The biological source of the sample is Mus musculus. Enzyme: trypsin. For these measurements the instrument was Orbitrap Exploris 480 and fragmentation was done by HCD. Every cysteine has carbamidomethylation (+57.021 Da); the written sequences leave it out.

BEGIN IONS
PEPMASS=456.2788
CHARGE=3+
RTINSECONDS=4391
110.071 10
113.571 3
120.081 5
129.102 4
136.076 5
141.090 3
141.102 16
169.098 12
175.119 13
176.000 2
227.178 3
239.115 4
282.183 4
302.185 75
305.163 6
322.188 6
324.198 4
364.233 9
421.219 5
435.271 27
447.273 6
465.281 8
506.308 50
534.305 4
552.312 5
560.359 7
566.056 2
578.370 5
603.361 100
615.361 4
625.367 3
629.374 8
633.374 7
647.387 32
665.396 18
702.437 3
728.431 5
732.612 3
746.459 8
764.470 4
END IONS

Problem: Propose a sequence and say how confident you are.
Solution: LLHTISVPALFR (0.99)

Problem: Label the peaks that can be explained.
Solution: y1 175.119, y2 322.188, y3 435.271, y4 506.308, y5 603.361, y5++ 302.185, y6 702.437, b2 227.178, b3 364.233, b4 465.281, b5 578.370, b6 665.396, b7 764.470, y2-NH3 305.163, b4-H2O 447.273, b5-H2O 560.359, b6-H2O 647.387, b6-H2O++ 324.198, b7-H2O 746.459, int PA-CO 141.102, int PA 169.098, int HT 239.115, int PAL 282.183, imm. H 110.071, imm. F 120.081